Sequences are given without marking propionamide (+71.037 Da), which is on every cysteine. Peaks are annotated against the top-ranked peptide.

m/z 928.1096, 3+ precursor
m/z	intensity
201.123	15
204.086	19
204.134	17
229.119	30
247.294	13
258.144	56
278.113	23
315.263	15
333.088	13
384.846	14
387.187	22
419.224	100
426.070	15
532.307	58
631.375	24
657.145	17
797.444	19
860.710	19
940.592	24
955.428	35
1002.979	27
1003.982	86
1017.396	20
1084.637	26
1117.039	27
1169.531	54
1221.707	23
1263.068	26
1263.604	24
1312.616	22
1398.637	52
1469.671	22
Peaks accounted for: 204.13 = y2+, 419.22 = y4+, 532.31 = y5+, 631.38 = y6+, 940.59 = y9+, 1084.64 = y11+, 1221.71 = y12+, 1002.98 = y18++, 1117.04 = y20++, 1263.07 = y22++, 1312.62 = y23++, 258.14 = b3+, 387.19 = b4+, 201.12 = int IS, 229.12 = int VE
Shortlist:
#1 SAVEYN[Deamidated]IFEGM[Oxidation]ECHGSPLVVISQGK (strong)
PTMs: deamidation on N6 and oxidation on M11; Elemental formula: C121H188N30O41S2; Precursor error: +2.9 ppm; Protein: Dihydropyrimidinase-related protein 1 (CRMP1, Q14194); Position in protein: 427-451; Protein's organism: Homo sapiens; Measured neutral mass: 2781.307 Da; Residues the ladder does not order: S1-A2, N6-I7, F8-C13, G15-S16, P17-V19, S22-Q23, G24-K25

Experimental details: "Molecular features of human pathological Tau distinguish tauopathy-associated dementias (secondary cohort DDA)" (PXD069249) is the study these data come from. organism=Homo sapiens. Sample details: material: brain tissue, Brodmann area 39; extract: sarkosyl-insoluble fraction; clinical group: Pick's disease. Enzymatic digestion was performed using trypsin. Which instrument and fragmentation? Q Exactive HF and HCD.